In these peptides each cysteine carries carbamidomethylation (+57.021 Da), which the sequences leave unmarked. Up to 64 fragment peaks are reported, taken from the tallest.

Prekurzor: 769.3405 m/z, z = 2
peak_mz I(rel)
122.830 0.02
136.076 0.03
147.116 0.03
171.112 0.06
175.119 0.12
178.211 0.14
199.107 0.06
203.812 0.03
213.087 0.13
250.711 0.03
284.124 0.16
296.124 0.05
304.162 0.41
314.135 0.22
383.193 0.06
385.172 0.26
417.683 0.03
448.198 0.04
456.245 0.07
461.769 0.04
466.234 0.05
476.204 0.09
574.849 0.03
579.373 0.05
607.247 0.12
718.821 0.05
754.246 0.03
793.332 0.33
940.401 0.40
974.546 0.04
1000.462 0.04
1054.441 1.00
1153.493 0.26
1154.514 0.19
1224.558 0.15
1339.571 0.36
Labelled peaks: y1 +R (175.119), y2 +E (304.162), y4 +GD (476.204), y5 +M (607.247), y6 +W (793.332), y7 +F (940.401), y8 +N (1054.441), y9 +V (1153.493), y10 +A (1224.558), y11 +D (1339.571), y12++ +P (718.821), b2 +TP (199.107), b3 +D (314.135), b4 +A (385.172), b3-H2O (296.124), b5-H2O (466.234), a2 (171.112), int PD (213.087), int PDA (284.124), int PDAV (383.193), int NFW (448.198)
Call: TPDAVNFWMGDER
P(correct): 0.99
Modified residues: none; Formula: C67H96N18O22S; Error: -0.2 ppm; Intensity explained: 84%; Bond coverage: 11 of 12; Species: Trichoplusia ni

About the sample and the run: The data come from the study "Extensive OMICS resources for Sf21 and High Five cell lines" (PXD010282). Species in the dataset: Spodoptera frugiperda and Trichoplusia ni. The sample: strain: High Five; material: cells; extract: tryptic peptides, high pH reversed-phase prefractionated; method: MaxQuant Andromeda peak list, HCD FTMS. The peptides result from digestion with trypsin. These are deconvoluted peaks, so an ion of higher charge, the precursor included, can appear at its 1+ m/z.